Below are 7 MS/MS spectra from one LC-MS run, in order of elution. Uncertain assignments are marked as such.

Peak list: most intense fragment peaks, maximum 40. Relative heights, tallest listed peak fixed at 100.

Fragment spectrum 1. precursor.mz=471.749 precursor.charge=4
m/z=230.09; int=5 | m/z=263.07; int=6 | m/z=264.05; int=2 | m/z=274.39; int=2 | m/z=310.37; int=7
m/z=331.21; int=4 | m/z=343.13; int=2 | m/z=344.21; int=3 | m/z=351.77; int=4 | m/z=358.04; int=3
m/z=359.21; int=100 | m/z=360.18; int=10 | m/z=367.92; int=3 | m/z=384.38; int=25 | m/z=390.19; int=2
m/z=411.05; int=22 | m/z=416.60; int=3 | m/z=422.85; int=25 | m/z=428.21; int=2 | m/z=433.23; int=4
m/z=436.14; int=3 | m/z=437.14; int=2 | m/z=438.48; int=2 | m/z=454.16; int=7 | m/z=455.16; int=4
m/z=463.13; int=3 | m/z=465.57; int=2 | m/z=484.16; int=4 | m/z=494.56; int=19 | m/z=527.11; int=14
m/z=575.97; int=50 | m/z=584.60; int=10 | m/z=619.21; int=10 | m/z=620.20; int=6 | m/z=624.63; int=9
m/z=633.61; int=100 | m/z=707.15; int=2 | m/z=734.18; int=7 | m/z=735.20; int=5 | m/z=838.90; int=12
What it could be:
1) [+229.1629]-ELFDYS[+79.9663]PPLHK[+229.1629] | 0.80
2) [+229.1629]-ELFDY[+79.9663]SPPLHK[+229.1629] | 0.10
Source protein: Bcl-2-associated transcription factor 1 (Bclaf1, Q8K019)
Organism: Mus musculus
Identified fragments for the leading candidate:
m/z=230.09; int=5; assignment=unassigned | m/z=263.07; int=6; assignment=unassigned | m/z=264.05; int=2; assignment=unassigned | m/z=274.39; int=2; assignment=unassigned | m/z=310.37; int=7; assignment=unassigned
m/z=331.21; int=4; assignment=a1 | m/z=343.13; int=2; assignment=unassigned | m/z=344.21; int=3; assignment=unassigned | m/z=351.77; int=4; assignment=unassigned | m/z=358.04; int=3; assignment=unassigned
m/z=359.21; int=100; assignment=b1 | m/z=360.18; int=10; assignment=b1 iso1 | m/z=367.92; int=3; assignment=unassigned | m/z=384.38; int=25; assignment=y7³⁺ | m/z=390.19; int=2; assignment=unassigned
m/z=411.05; int=22; assignment=y5²⁺ | m/z=416.60; int=3; assignment=unassigned | m/z=422.85; int=25; assignment=y8³⁺ | m/z=428.21; int=2; assignment=unassigned | m/z=433.23; int=4; assignment=unassigned
m/z=436.14; int=3; assignment=unassigned | m/z=437.14; int=2; assignment=unassigned | m/z=438.48; int=2; assignment=unassigned | m/z=454.16; int=7; assignment=b2-H2O | m/z=455.16; int=4; assignment=unassigned
m/z=463.13; int=3; assignment=unassigned | m/z=465.57; int=2; assignment=unassigned | m/z=484.16; int=4; assignment=unassigned | m/z=494.56; int=19; assignment=y6²⁺ | m/z=527.11; int=14; assignment=y7-H3PO4²⁺
m/z=575.97; int=50; assignment=y7²⁺ | m/z=584.60; int=10; assignment=y8-H3PO4²⁺ | m/z=619.21; int=10; assignment=b3 | m/z=620.20; int=6; assignment=unassigned | m/z=624.63; int=9; assignment=y8-NH3²⁺ or y8-H2O²⁺
m/z=633.61; int=100; assignment=y8²⁺ | m/z=707.15; int=2; assignment=unassigned | m/z=734.18; int=7; assignment=b4 | m/z=735.20; int=5; assignment=unassigned | m/z=838.90; int=12; assignment=unassigned

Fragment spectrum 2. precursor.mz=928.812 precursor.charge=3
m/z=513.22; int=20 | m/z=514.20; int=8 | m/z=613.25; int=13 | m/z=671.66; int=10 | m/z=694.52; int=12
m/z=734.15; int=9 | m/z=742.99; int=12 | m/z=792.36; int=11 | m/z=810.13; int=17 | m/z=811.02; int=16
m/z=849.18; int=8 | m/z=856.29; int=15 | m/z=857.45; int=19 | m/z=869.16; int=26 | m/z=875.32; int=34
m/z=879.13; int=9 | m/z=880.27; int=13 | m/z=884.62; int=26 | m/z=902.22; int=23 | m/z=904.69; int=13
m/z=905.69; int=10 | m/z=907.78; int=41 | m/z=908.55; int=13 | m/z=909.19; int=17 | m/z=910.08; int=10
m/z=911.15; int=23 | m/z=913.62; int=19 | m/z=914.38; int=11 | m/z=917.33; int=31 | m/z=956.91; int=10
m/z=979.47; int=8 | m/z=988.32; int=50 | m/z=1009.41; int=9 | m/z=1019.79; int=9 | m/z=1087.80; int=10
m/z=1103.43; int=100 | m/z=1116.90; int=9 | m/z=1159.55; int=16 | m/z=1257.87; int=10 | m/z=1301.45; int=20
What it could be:
1) [+229.1629]-RGSSIPQFTNS[+79.9663]PTM[+15.9949]VIMVGLPAR | 0.25
2) [+229.1629]-RGSSIPQFTNSPT[+79.9663]M[+15.9949]VIMVGLPAR | 0.10
3) [+229.1629]-RGS[+79.9663]SIPQFTNSPTMVIM[+15.9949]VGLPAR | 0.10
4) [+229.1629]-RGS[+79.9663]SIPQFTNSPTM[+15.9949]VIMVGLPAR | 0.05
5) another sequence or form | 0.50
Identified fragments for the leading candidate:
m/z=513.22; int=20; assignment=y5 | m/z=514.20; int=8; assignment=y5 iso1 | m/z=613.25; int=13; assignment=unassigned | m/z=671.66; int=10; assignment=unassigned | m/z=694.52; int=12; assignment=unassigned
m/z=734.15; int=9; assignment=unassigned | m/z=742.99; int=12; assignment=unassigned | m/z=792.36; int=11; assignment=unassigned | m/z=810.13; int=17; assignment=unassigned | m/z=811.02; int=16; assignment=unassigned
m/z=849.18; int=8; assignment=unassigned | m/z=856.29; int=15; assignment=y8 | m/z=857.45; int=19; assignment=unassigned | m/z=869.16; int=26; assignment=unassigned | m/z=875.32; int=34; assignment=unassigned
m/z=879.13; int=9; assignment=unassigned | m/z=880.27; int=13; assignment=unassigned | m/z=884.62; int=26; assignment=unassigned | m/z=902.22; int=23; assignment=unassigned | m/z=904.69; int=13; assignment=unassigned
m/z=905.69; int=10; assignment=unassigned | m/z=907.78; int=41; assignment=unassigned | m/z=908.55; int=13; assignment=unassigned | m/z=909.19; int=17; assignment=unassigned | m/z=910.08; int=10; assignment=unassigned
m/z=911.15; int=23; assignment=unassigned | m/z=913.62; int=19; assignment=unassigned | m/z=914.38; int=11; assignment=unassigned | m/z=917.33; int=31; assignment=unassigned | m/z=956.91; int=10; assignment=unassigned
m/z=979.47; int=8; assignment=y17²⁺ | m/z=988.32; int=50; assignment=unassigned | m/z=1009.41; int=9; assignment=unassigned | m/z=1019.79; int=9; assignment=unassigned | m/z=1087.80; int=10; assignment=unassigned
m/z=1103.43; int=100; assignment=unassigned | m/z=1116.90; int=9; assignment=unassigned | m/z=1159.55; int=16; assignment=unassigned | m/z=1257.87; int=10; assignment=unassigned | m/z=1301.45; int=20; assignment=unassigned

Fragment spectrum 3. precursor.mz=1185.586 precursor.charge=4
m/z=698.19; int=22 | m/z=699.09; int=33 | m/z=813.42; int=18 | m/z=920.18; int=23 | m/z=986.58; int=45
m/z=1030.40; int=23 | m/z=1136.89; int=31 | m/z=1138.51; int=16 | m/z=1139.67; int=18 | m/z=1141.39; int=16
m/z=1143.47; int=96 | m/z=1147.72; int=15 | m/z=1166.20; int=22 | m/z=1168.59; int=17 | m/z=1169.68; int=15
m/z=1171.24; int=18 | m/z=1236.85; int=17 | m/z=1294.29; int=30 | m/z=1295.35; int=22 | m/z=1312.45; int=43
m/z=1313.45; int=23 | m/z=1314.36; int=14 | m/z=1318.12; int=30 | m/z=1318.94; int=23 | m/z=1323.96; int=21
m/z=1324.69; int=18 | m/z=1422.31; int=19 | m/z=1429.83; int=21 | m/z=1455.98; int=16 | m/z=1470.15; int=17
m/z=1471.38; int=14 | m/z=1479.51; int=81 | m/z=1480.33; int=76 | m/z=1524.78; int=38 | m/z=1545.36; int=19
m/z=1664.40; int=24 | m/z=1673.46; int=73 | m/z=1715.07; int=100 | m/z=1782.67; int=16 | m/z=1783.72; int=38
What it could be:
1) [+229.1629]-SSS[+79.9663]PTNSLTQPIEMPTLSSS[+79.9663]PTEERPTVGPGQQDNPLLK[+229.1629] | 0.25
2) [+229.1629]-SS[+79.9663]SPTNSLTQPIEMPTLSSS[+79.9663]PTEERPTVGPGQQDNPLLK[+229.1629] | 0.05
3) [+229.1629]-SSS[+79.9663]PTNSLTQPIEMPTLSS[+79.9663]SPTEERPTVGPGQQDNPLLK[+229.1629] | 0.05
4) another sequence or form | 0.65
Identified fragments for the leading candidate:
m/z=698.19; int=22; assignment=unassigned | m/z=699.09; int=33; assignment=unassigned | m/z=813.42; int=18; assignment=y5 | m/z=920.18; int=23; assignment=unassigned | m/z=986.58; int=45; assignment=y25³⁺
m/z=1030.40; int=23; assignment=y26³⁺ | m/z=1136.89; int=31; assignment=unassigned | m/z=1138.51; int=16; assignment=unassigned | m/z=1139.67; int=18; assignment=unassigned | m/z=1141.39; int=16; assignment=unassigned
m/z=1143.47; int=96; assignment=y29³⁺ | m/z=1147.72; int=15; assignment=unassigned | m/z=1166.20; int=22; assignment=unassigned | m/z=1168.59; int=17; assignment=unassigned | m/z=1169.68; int=15; assignment=unassigned
m/z=1171.24; int=18; assignment=unassigned | m/z=1236.85; int=17; assignment=y20²⁺ | m/z=1294.29; int=30; assignment=unassigned | m/z=1295.35; int=22; assignment=unassigned | m/z=1312.45; int=43; assignment=b10
m/z=1313.45; int=23; assignment=b10 iso1 | m/z=1314.36; int=14; assignment=unassigned | m/z=1318.12; int=30; assignment=unassigned | m/z=1318.94; int=23; assignment=unassigned | m/z=1323.96; int=21; assignment=y22²⁺
m/z=1324.69; int=18; assignment=y34³⁺ | m/z=1422.31; int=19; assignment=unassigned | m/z=1429.83; int=21; assignment=unassigned | m/z=1455.98; int=16; assignment=unassigned | m/z=1470.15; int=17; assignment=unassigned
m/z=1471.38; int=14; assignment=unassigned | m/z=1479.51; int=81; assignment=y25²⁺ | m/z=1480.33; int=76; assignment=unassigned | m/z=1524.78; int=38; assignment=unassigned | m/z=1545.36; int=19; assignment=unassigned
m/z=1664.40; int=24; assignment=unassigned | m/z=1673.46; int=73; assignment=unassigned | m/z=1715.07; int=100; assignment=unassigned | m/z=1782.67; int=16; assignment=b14 | m/z=1783.72; int=38; assignment=unassigned

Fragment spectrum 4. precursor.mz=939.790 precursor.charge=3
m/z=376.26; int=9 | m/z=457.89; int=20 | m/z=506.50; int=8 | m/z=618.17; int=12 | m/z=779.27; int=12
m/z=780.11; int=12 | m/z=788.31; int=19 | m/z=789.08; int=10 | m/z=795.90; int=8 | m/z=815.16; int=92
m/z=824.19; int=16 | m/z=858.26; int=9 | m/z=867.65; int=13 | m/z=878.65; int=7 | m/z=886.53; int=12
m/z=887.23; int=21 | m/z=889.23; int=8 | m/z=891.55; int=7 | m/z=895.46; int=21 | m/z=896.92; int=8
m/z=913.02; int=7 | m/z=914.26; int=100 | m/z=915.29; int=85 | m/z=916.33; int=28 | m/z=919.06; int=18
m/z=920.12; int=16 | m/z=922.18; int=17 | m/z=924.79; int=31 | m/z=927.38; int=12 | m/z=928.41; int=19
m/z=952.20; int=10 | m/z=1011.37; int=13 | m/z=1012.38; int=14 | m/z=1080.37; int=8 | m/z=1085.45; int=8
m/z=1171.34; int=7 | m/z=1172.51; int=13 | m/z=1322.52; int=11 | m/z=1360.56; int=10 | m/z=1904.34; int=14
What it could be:
1) [+42.0106]-ATESS[+79.9663]PLTTHVLDTASGLPAQGLC[+57.0215]LR | 0.55
2) [+42.0106]-ATES[+79.9663]SPLTTHVLDTASGLPAQGLC[+57.0215]LR | 0.15
3) [+42.0106]-AT[+79.9663]ESSPLTTHVLDTASGLPAQGLC[+57.0215]LR | 0.05
4) another sequence or form | 0.25
Identified fragments for the leading candidate:
m/z=376.26; int=9; assignment=unassigned | m/z=457.89; int=20; assignment=y8²⁺ | m/z=506.50; int=8; assignment=unassigned | m/z=618.17; int=12; assignment=y5 | m/z=779.27; int=12; assignment=b14-H2O²⁺
m/z=780.11; int=12; assignment=unassigned | m/z=788.31; int=19; assignment=b14²⁺ | m/z=789.08; int=10; assignment=unassigned | m/z=795.90; int=8; assignment=unassigned | m/z=815.16; int=92; assignment=b15-H2O²⁺
m/z=824.19; int=16; assignment=b15²⁺ | m/z=858.26; int=9; assignment=b16-H2O²⁺ | m/z=867.65; int=13; assignment=b16²⁺ | m/z=878.65; int=7; assignment=unassigned | m/z=886.53; int=12; assignment=unassigned
m/z=887.23; int=21; assignment=b17-H2O²⁺ or b17-NH3²⁺ | m/z=889.23; int=8; assignment=unassigned | m/z=891.55; int=7; assignment=unassigned | m/z=895.46; int=21; assignment=y17-H2O²⁺ or b17²⁺ | m/z=896.92; int=8; assignment=unassigned
m/z=913.02; int=7; assignment=unassigned | m/z=914.26; int=100; assignment=y8 | m/z=915.29; int=85; assignment=unassigned | m/z=916.33; int=28; assignment=unassigned | m/z=919.06; int=18; assignment=unassigned
m/z=920.12; int=16; assignment=unassigned | m/z=922.18; int=17; assignment=unassigned | m/z=924.79; int=31; assignment=unassigned | m/z=927.38; int=12; assignment=unassigned | m/z=928.41; int=19; assignment=unassigned
m/z=952.20; int=10; assignment=b18²⁺ or b19-H3PO4²⁺ | m/z=1011.37; int=13; assignment=unassigned | m/z=1012.38; int=14; assignment=unassigned | m/z=1080.37; int=8; assignment=b22-H3PO4²⁺ | m/z=1085.45; int=8; assignment=unassigned
m/z=1171.34; int=7; assignment=y11 | m/z=1172.51; int=13; assignment=unassigned | m/z=1322.52; int=11; assignment=b25²⁺ | m/z=1360.56; int=10; assignment=unassigned | m/z=1904.34; int=14; assignment=unassigned

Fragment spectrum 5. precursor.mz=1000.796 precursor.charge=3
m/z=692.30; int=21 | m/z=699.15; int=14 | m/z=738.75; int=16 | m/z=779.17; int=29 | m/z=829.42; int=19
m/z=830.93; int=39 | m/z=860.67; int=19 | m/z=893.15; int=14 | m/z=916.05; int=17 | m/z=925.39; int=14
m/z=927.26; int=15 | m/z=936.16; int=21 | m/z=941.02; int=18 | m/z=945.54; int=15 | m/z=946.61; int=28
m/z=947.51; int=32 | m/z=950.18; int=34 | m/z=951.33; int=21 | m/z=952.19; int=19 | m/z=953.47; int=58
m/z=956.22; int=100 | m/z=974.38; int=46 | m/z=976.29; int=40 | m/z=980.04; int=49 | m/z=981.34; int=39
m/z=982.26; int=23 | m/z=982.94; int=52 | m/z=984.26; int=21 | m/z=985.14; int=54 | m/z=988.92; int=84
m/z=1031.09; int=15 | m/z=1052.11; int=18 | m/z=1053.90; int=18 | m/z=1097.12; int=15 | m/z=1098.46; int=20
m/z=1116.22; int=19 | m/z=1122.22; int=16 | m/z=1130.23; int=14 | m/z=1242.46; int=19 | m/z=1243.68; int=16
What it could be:
1) [+229.1629]-LMELLNETS[+79.9663]PSSQETHDSPFC[+57.0215]LR | 0.70
2) [+229.1629]-LMELLNET[+79.9663]SPSSQETHDSPFC[+57.0215]LR | 0.15
3) another sequence or form | 0.15
Identified fragments for the leading candidate:
m/z=692.30; int=21; assignment=y5 | m/z=699.15; int=14; assignment=unassigned | m/z=738.75; int=16; assignment=y12²⁺ | m/z=779.17; int=29; assignment=y6 | m/z=829.42; int=19; assignment=b5
m/z=830.93; int=39; assignment=y14²⁺ | m/z=860.67; int=19; assignment=unassigned | m/z=893.15; int=14; assignment=unassigned | m/z=916.05; int=17; assignment=y16-H3PO4²⁺ | m/z=925.39; int=14; assignment=b6-H2O
m/z=927.26; int=15; assignment=unassigned | m/z=936.16; int=21; assignment=unassigned | m/z=941.02; int=18; assignment=unassigned | m/z=945.54; int=15; assignment=unassigned | m/z=946.61; int=28; assignment=unassigned
m/z=947.51; int=32; assignment=unassigned | m/z=950.18; int=34; assignment=unassigned | m/z=951.33; int=21; assignment=unassigned | m/z=952.19; int=19; assignment=unassigned | m/z=953.47; int=58; assignment=unassigned
m/z=956.22; int=100; assignment=unassigned | m/z=974.38; int=46; assignment=unassigned | m/z=976.29; int=40; assignment=b15-H2O²⁺ | m/z=980.04; int=49; assignment=unassigned | m/z=981.34; int=39; assignment=unassigned
m/z=982.26; int=23; assignment=unassigned | m/z=982.94; int=52; assignment=unassigned | m/z=984.26; int=21; assignment=unassigned | m/z=985.14; int=54; assignment=unassigned | m/z=988.92; int=84; assignment=unassigned
m/z=1031.09; int=15; assignment=unassigned | m/z=1052.11; int=18; assignment=unassigned | m/z=1053.90; int=18; assignment=b16²⁺ | m/z=1097.12; int=15; assignment=unassigned | m/z=1098.46; int=20; assignment=unassigned
m/z=1116.22; int=19; assignment=unassigned | m/z=1122.22; int=16; assignment=unassigned | m/z=1130.23; int=14; assignment=unassigned | m/z=1242.46; int=19; assignment=b9-H3PO4 | m/z=1243.68; int=16; assignment=unassigned

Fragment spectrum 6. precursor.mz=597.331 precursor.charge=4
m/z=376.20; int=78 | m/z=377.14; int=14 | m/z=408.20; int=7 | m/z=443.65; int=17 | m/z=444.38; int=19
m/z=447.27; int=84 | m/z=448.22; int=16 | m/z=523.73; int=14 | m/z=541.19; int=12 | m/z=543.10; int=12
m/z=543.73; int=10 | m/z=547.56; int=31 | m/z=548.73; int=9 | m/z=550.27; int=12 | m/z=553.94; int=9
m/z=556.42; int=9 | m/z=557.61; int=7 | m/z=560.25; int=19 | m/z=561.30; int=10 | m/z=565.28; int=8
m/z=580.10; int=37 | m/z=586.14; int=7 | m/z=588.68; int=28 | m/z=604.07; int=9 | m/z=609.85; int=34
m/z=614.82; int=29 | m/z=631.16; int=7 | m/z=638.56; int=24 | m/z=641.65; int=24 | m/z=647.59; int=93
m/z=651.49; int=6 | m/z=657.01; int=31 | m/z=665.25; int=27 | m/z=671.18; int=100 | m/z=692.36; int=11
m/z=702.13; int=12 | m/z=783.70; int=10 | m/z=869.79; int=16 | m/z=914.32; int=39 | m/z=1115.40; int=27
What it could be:
1) [+229.1629]-SATISGS[+79.9663]ATNLASLTAALAK[+229.1629] | 0.30
2) [+229.1629]-SATIS[+79.9663]GSATNLASLTAALAK[+229.1629] | 0.25
3) [+229.1629]-S[+79.9663]ATISGSATNLASLTAALAK[+229.1629] | 0.15
4) [+229.1629]-SAT[+79.9663]ISGSATNLASLTAALAK[+229.1629] | 0.15
Source protein: Kinesin family member 13B (Kif13b, A0A286YCV9)
Organism: Mus musculus
Identified fragments for the leading candidate:
m/z=376.20; int=78; assignment=y1 | m/z=377.14; int=14; assignment=y1 iso1 | m/z=408.20; int=7; assignment=b7-H3PO4²⁺ | m/z=443.65; int=17; assignment=unassigned | m/z=444.38; int=19; assignment=unassigned
m/z=447.27; int=84; assignment=y2 | m/z=448.22; int=16; assignment=y2 iso1 | m/z=523.73; int=14; assignment=unassigned | m/z=541.19; int=12; assignment=unassigned | m/z=543.10; int=12; assignment=unassigned
m/z=543.73; int=10; assignment=unassigned | m/z=547.56; int=31; assignment=unassigned | m/z=548.73; int=9; assignment=unassigned | m/z=550.27; int=12; assignment=unassigned | m/z=553.94; int=9; assignment=unassigned
m/z=556.42; int=9; assignment=unassigned | m/z=557.61; int=7; assignment=unassigned | m/z=560.25; int=19; assignment=y3 | m/z=561.30; int=10; assignment=unassigned | m/z=565.28; int=8; assignment=unassigned
m/z=580.10; int=37; assignment=unassigned | m/z=586.14; int=7; assignment=unassigned | m/z=588.68; int=28; assignment=unassigned | m/z=604.07; int=9; assignment=unassigned | m/z=609.85; int=34; assignment=unassigned
m/z=614.82; int=29; assignment=unassigned | m/z=631.16; int=7; assignment=y4 | m/z=638.56; int=24; assignment=unassigned | m/z=641.65; int=24; assignment=unassigned | m/z=647.59; int=93; assignment=unassigned
m/z=651.49; int=6; assignment=y11²⁺ | m/z=657.01; int=31; assignment=b11²⁺ | m/z=665.25; int=27; assignment=unassigned | m/z=671.18; int=100; assignment=unassigned | m/z=692.36; int=11; assignment=b12²⁺
m/z=702.13; int=12; assignment=y12²⁺ | m/z=783.70; int=10; assignment=unassigned | m/z=869.79; int=16; assignment=unassigned | m/z=914.32; int=39; assignment=b17²⁺ | m/z=1115.40; int=27; assignment=unassigned

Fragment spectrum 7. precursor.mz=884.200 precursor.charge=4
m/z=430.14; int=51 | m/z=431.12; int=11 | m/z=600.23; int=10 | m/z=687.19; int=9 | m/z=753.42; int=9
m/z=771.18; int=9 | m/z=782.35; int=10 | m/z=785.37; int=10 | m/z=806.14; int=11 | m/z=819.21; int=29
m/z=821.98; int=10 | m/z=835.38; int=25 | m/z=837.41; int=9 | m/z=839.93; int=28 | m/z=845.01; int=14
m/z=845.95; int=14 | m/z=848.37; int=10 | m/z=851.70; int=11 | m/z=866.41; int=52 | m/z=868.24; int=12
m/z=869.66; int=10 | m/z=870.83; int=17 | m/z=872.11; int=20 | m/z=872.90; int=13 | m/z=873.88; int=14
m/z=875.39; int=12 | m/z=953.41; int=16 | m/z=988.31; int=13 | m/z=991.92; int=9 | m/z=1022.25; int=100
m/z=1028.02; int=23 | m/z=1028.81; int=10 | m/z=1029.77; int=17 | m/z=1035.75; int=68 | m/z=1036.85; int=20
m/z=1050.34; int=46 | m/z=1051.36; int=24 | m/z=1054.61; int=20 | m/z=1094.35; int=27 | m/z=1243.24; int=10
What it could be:
1) [+229.1629]-VSTS[+79.9663]PVGLPSIDPSGNSPSAAAPLTSFSGIPGTR | 0.60
2) [+229.1629]-VS[+79.9663]TSPVGLPSIDPSGNSPSAAAPLTSFSGIPGTR | 0.10
3) [+229.1629]-VST[+79.9663]SPVGLPSIDPSGNSPSAAAPLTSFSGIPGTR | 0.05
4) another sequence or form | 0.25
Identified fragments for the leading candidate:
m/z=430.14; int=51; assignment=y4 | m/z=431.12; int=11; assignment=y4 iso1 | m/z=600.23; int=10; assignment=y6 | m/z=687.19; int=9; assignment=y7 | m/z=753.42; int=9; assignment=unassigned
m/z=771.18; int=9; assignment=unassigned | m/z=782.35; int=10; assignment=b6-H3PO4 | m/z=785.37; int=10; assignment=unassigned | m/z=806.14; int=11; assignment=unassigned | m/z=819.21; int=29; assignment=unassigned
m/z=821.98; int=10; assignment=unassigned | m/z=835.38; int=25; assignment=unassigned | m/z=837.41; int=9; assignment=unassigned | m/z=839.93; int=28; assignment=unassigned | m/z=845.01; int=14; assignment=unassigned
m/z=845.95; int=14; assignment=unassigned | m/z=848.37; int=10; assignment=unassigned | m/z=851.70; int=11; assignment=unassigned | m/z=866.41; int=52; assignment=unassigned | m/z=868.24; int=12; assignment=unassigned
m/z=869.66; int=10; assignment=unassigned | m/z=870.83; int=17; assignment=unassigned | m/z=872.11; int=20; assignment=unassigned | m/z=872.90; int=13; assignment=unassigned | m/z=873.88; int=14; assignment=unassigned
m/z=875.39; int=12; assignment=unassigned | m/z=953.41; int=16; assignment=unassigned | m/z=988.31; int=13; assignment=y21²⁺ | m/z=991.92; int=9; assignment=unassigned | m/z=1022.25; int=100; assignment=y10
m/z=1028.02; int=23; assignment=unassigned | m/z=1028.81; int=10; assignment=unassigned | m/z=1029.77; int=17; assignment=unassigned | m/z=1035.75; int=68; assignment=unassigned | m/z=1036.85; int=20; assignment=unassigned
m/z=1050.34; int=46; assignment=b8 | m/z=1051.36; int=24; assignment=b8 iso1 | m/z=1054.61; int=20; assignment=unassigned | m/z=1094.35; int=27; assignment=y23²⁺ | m/z=1243.24; int=10; assignment=unassigned

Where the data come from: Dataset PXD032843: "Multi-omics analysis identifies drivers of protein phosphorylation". This sample is of Mus musculus origin. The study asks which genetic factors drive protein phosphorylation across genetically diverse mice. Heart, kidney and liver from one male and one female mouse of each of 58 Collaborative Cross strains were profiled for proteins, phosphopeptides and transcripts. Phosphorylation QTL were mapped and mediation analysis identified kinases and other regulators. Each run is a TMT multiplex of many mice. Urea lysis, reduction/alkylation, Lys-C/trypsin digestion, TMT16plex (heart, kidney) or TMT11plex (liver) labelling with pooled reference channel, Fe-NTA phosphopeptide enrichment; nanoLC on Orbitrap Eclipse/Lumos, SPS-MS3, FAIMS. Recorded for this sample: strain: Collaborative Cross strains (mixed in multiplex); material: liver; treatment: fasted 6 hours; extract: Fe-NTA phosphopeptide enrichment; multiplexed samples: male and female mice of 58 Collaborative Cross strains plus pooled reference. Enzyme used for proteolysis: trypsin. Fragmentation method: CID. Fragment tolerance: 0.5 m/z.